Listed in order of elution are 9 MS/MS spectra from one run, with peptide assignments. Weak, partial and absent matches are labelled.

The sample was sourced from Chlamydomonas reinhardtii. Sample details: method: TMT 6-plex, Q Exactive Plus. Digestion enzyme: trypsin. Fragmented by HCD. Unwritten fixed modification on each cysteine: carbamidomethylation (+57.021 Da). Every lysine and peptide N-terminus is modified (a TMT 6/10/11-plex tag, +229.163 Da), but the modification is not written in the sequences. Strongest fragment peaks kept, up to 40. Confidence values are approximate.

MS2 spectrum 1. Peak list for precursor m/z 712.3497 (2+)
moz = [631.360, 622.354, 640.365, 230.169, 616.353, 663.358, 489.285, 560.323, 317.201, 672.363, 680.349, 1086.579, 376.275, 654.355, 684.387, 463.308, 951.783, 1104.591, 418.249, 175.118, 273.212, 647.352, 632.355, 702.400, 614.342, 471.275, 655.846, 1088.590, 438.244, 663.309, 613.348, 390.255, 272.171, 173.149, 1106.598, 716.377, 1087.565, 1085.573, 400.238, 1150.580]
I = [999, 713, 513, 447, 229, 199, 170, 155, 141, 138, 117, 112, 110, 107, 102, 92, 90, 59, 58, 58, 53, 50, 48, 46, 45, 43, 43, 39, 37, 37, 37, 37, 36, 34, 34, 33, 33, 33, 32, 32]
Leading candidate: STAASS(+79.97)M(+15.99)SK
How sure: highly likely, 90%
Could also be: STAAS(+79.97)SM(+15.99)SK - less likely, 10%
Positional isomers that this scan does not fully resolve.
Chemical formula: C49[13C]8H101N12[15N]2O23PS
What each peak is under the best match:
- 230.17: intact tag
- 317.20: b1
- 376.28: y1
- 390.26: a2
- 400.24: b2-H2O
- 418.25: b2
- 463.31: y2
- 471.28: b3-H2O
- 489.29: b3
- 560.32: b4
- 647.35: b5
- 663.36: precursor-H3PO4^2+
- 680.35: precursor-CH4SO^2+
- 716.38: b6-H3PO4

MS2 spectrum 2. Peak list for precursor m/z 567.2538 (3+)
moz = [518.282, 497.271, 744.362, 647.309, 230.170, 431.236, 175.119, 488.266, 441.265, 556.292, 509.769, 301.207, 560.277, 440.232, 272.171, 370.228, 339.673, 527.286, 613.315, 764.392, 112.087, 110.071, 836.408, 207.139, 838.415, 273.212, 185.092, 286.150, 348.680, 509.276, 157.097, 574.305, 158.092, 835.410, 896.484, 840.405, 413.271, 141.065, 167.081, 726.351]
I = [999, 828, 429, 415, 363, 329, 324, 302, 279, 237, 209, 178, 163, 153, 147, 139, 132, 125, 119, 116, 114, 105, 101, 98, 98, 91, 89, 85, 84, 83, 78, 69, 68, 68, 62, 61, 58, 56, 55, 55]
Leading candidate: AS(+79.97)ADGTGSPSEGAQR
How sure: highly likely, 95%
Chemical formula: C61[13C]4H108N20[15N]O30P
What each peak is:
- 112.09: immonium R-NH3
- 158.09: y1-NH3
- 175.12: y1
- 230.17: intact tag
- 273.21: a1
- 286.15: y2-NH3
- 301.21: b1
- 370.23: b2-H3PO4
- 431.24: y4
- 441.27: b3-H3PO4
- 556.29: b4-H3PO4
- 560.28: y5
- 613.32: b5-H3PO4
- 647.31: y6
- 726.35: y7-H2O
- 744.36: y7

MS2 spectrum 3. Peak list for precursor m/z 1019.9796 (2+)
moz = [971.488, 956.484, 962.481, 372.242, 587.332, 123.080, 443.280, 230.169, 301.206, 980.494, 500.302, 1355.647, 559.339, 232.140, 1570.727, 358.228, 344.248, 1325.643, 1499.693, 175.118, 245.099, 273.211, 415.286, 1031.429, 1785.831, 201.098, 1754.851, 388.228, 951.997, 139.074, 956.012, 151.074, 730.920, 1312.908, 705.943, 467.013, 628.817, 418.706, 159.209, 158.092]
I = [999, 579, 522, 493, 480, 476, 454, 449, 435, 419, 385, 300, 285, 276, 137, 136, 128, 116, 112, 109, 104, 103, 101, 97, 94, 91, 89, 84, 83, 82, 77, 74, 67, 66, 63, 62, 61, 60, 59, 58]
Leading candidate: AAAGSPGAS(+79.97)GGGAGGVAAGSSGR
How sure: about even, 40%
Could also be: AAAGSPGASGGGAGGVAAGSS(+79.97)GR - less likely, 30%; AAAGSPGASGGGAGGVAAGS(+79.97)SGR - less likely, 15%
Positional isomers that this scan does not fully resolve.
What each peak is under the best match:
- 158.09: y1-NH3
- 175.12: y1
- 230.17: intact tag
- 232.14: y2
- 273.21: a1
- 301.21: b1
- 344.25: a2
- 372.24: b2
- 415.29: a3
- 443.28: b3
- 500.30: b4
- 559.34: a5
- 587.33: b5

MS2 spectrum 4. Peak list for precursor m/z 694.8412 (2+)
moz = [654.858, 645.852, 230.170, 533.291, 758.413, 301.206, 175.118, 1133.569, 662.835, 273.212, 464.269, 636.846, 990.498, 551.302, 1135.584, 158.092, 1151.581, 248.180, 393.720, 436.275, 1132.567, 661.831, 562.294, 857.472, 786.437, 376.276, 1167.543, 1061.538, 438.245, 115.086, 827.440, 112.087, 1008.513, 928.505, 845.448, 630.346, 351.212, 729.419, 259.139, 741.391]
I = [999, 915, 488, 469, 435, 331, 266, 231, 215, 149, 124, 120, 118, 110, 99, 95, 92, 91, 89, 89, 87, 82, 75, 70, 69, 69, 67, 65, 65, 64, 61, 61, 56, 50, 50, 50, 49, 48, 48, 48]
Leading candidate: AYS(+79.97)PVGAASTR
How sure: almost certain, 99%
Chemical formula: C54[13C]4H95N15[15N]O21P
What each peak is:
- 112.09: immonium R-NH3
- 158.09: y1-NH3
- 175.12: y1
- 230.17: intact tag
- 259.14: y2-NH3
- 273.21: a1
- 301.21: b1
- 436.28: a2
- 464.27: b2
- 533.29: b3-H3PO4
- 562.29: y6
- 630.35: b4-H3PO4
- 645.85: precursor-H3PO4^2+
- 741.39: y8-NH3
- 758.41: y8
- 786.44: b6-H3PO4
- 827.44: y9-H3PO4
- 857.47: b7-H3PO4
- 928.51: b8-H3PO4
- 990.50: y10-H3PO4

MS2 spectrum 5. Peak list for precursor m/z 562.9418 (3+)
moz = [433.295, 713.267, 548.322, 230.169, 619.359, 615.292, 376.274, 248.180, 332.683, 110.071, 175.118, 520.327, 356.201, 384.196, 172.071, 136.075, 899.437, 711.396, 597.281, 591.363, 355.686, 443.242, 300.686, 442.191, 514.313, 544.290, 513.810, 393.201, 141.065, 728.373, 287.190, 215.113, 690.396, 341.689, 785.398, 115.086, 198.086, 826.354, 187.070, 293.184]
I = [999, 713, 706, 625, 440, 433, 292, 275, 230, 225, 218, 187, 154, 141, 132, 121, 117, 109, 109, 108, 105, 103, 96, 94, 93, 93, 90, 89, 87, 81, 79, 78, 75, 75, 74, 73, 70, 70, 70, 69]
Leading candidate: GSS(+79.97)GDLGGGAADGK
How sure: about even, 55%
Could also be: GS(+79.97)SGDLGGGAADGK - about even, 45%
Positional isomers that this scan does not fully resolve.
What each peak is under the best match:
- 172.07: GGG internal
- 187.07: AD internal
- 230.17: intact tag
- 287.19: b1
- 376.27: y1
- 433.30: y2
- 443.24: b3-H3PO4
- 548.32: y3
- 615.29: b5-H3PO4
- 619.36: y4
- 690.40: y5
- 713.27: b5
- 728.37: b6-H3PO4
- 785.40: b7-H3PO4
- 826.35: b6
- 899.44: b9-H3PO4

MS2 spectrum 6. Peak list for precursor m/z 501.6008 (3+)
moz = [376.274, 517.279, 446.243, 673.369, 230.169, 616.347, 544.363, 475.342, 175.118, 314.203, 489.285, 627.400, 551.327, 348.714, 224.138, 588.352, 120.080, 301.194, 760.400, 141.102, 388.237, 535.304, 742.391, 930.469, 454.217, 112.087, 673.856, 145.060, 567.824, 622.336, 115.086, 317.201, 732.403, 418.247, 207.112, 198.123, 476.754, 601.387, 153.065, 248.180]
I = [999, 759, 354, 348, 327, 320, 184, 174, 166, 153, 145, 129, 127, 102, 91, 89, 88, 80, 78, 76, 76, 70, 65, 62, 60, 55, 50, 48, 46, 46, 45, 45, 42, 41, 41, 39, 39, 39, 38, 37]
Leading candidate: SEAVGSTS(+79.97)VK
How sure: highly likely, 95%
Chemical formula: C55[13C]8H110N13[15N]2O24P
What each peak is:
- 145.06: GS internal
- 230.17: intact tag
- 317.20: b1
- 376.27: y1
- 418.25: a2
- 446.24: b2
- 475.34: y2
- 489.29: a3
- 517.28: b3
- 544.36: y3-H3PO4
- 588.35: a4
- 616.35: b4
- 673.37: b5
- 732.40: a6
- 742.39: b6-H2O
- 760.40: b6
- 930.47: b8-H3PO4

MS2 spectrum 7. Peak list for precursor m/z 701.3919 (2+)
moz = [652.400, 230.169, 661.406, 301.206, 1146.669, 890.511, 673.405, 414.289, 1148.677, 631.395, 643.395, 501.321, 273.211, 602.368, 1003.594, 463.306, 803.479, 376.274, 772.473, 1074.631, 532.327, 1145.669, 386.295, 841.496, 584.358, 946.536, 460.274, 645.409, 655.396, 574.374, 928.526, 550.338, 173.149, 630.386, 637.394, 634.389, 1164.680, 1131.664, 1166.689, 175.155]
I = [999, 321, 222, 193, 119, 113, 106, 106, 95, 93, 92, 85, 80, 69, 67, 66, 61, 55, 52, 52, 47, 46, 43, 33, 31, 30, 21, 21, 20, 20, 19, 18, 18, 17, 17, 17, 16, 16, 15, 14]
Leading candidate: ALSTAVS(+79.97)SK
How sure: almost certain, 98%
Chemical formula: C52[13C]8H107N12[15N]2O21P
What each peak is:
- 230.17: intact tag
- 273.21: a1
- 301.21: b1
- 376.27: y1
- 386.30: a2
- 414.29: b2
- 463.31: y2
- 501.32: b3
- 532.33: y3-H3PO4
- 574.37: a4
- 584.36: b4-H2O
- 602.37: b4
- 631.40: y4-H3PO4
- 645.41: a5
- 652.40: precursor-H3PO4^2+
- 655.40: b5-H2O
- 673.41: b5
- 772.47: b6
- 803.48: y6-H3PO4
- 841.50: b7-H3PO4
- 890.51: y7-H3PO4
- 928.53: b8-H3PO4
- 1003.59: y8-H3PO4

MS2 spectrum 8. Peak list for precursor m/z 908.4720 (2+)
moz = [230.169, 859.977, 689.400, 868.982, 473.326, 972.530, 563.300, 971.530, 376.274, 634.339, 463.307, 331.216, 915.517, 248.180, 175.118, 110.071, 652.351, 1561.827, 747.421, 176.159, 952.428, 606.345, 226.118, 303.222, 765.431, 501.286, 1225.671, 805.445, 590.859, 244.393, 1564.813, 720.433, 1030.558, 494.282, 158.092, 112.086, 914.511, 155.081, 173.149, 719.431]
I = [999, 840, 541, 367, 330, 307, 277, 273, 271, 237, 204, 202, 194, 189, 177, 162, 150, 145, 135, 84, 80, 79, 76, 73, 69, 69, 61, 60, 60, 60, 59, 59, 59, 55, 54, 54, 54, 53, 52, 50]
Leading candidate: TYS(+79.97)AIGPQPESK
How sure: almost certain, 99%
Chemical formula: C72[13C]8H129N16[15N]2O27P
What each peak is:
- 230.17: intact tag
- 303.22: a1
- 331.22: b1
- 376.27: y1
- 463.31: y2
- 494.28: b2
- 563.30: b3-H3PO4
- 634.34: b4-H3PO4
- 689.40: y4
- 747.42: b5-H3PO4
- 914.51: y6
- 971.53: y7
- 972.53: y7 M+1

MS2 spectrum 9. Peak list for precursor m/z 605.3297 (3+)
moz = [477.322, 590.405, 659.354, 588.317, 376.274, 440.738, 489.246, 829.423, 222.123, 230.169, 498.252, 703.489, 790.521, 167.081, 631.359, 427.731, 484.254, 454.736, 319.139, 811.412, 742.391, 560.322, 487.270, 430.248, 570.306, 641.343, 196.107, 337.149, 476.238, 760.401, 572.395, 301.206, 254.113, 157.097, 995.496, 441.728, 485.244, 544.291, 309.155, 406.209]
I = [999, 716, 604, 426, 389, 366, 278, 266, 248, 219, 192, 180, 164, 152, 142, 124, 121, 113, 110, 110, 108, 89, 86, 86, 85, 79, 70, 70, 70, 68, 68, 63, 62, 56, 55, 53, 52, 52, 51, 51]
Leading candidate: AEGTATS(+79.97)PSLLTK
How sure: almost certain, 98%
Chemical formula: C70[13C]8H135N16[15N]2O28P
What each peak is:
- 230.17: intact tag
- 301.21: b1
- 376.27: y1
- 430.25: b2
- 477.32: y2
- 487.27: b3
- 560.32: a4
- 570.31: b4-H2O
- 572.40: y3-H2O
- 588.32: b4
- 590.41: y3
- 631.36: a5
- 641.34: b5-H2O
- 659.35: b5
- 703.49: y4
- 742.39: b6-H2O
- 760.40: b6
- 790.52: y5
- 829.42: b7-H3PO4